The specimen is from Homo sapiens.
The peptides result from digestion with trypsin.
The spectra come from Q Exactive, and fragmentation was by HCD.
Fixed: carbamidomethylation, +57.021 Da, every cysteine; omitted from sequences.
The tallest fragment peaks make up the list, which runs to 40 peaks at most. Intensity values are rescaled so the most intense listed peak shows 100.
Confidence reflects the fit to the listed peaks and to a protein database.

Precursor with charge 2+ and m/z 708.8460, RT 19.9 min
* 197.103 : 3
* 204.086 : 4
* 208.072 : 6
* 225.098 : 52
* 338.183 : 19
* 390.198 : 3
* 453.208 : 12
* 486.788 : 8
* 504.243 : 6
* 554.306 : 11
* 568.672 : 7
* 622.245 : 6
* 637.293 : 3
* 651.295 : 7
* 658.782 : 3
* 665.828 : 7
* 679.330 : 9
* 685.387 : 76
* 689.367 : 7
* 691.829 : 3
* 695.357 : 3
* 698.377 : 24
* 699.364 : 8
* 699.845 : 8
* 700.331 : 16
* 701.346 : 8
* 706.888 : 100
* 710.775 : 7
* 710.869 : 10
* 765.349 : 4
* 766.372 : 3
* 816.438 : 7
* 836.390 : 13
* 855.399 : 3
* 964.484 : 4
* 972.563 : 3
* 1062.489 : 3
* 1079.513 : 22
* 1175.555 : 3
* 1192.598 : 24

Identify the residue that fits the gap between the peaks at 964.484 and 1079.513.
The match is aspartate (D): gap 115.029, residue mass 115.027.

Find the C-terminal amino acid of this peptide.
K, lysine.

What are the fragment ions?
ion	m/z
a2	197.103
b2	225.098
b3	338.183
y3	390.198
b4	453.208
y4	504.243
prec-H2O(2+)	699.845
prec-NH3(2+)	700.331
y6	765.349
y7	836.390
y8	964.484
y9-NH3	1062.489
y9	1079.513
y10	1192.598

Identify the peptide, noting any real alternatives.
SHIDKANFNNEK
Match probability: 0.99
Lower-ranked matches: none found

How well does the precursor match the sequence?
The expected m/z is 708.8469, making the error -1.3 ppm.

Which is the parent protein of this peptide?
Acylphosphatase-1 (ACYP1, P07311), residues 74 to 85.